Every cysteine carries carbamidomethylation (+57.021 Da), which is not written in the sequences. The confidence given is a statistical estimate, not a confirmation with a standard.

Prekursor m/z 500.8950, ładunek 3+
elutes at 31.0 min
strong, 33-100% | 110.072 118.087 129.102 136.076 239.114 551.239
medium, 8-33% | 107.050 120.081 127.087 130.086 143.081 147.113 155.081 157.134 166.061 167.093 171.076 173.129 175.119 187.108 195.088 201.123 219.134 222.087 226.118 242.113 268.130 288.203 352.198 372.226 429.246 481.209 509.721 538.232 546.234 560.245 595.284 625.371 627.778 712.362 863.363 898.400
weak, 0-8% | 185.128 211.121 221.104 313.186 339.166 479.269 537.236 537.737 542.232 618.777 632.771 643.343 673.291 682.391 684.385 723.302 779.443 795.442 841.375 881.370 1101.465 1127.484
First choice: THIQDNHDGTYTV (99%)
Mods: none | Formula: C63H93N19O24 | Theoretical neutral mass: 1499.6641 Da | Precursor error: -0.6 ppm | Share of listed intensity explained: 48% | Cleavages seen: 8 of 12 | From protein: Filamin-A (FLNA, P21333) | Cleavage: one end was not made by the enzyme | Residues the ladder does not order: T1-H2, Q4-D5, N6-D8
Peak assignments: y1 at 118.087 | y2 at 219.134 | b2 at 239.114 | b3 at 352.198 | b5 at 595.284 | b8^2 at 481.209 | b9^2 at 509.721 | b10^2 at 560.245 | y2-H2O at 201.123 | b2-H2O at 221.104 | b10-H2O at 1101.465 | b10-H2O^2 at 551.239 | b11-H2O^2 at 632.771 | a2 at 211.121 | Imm-H at 110.072 | Imm-Y at 136.076

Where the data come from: Organism: Homo sapiens. Conditions of this sample: material: healthy skin; clinical group: healthy volunteer. Enzyme: trypsin. Spectra from Q Exactive, fragmentation method HCD.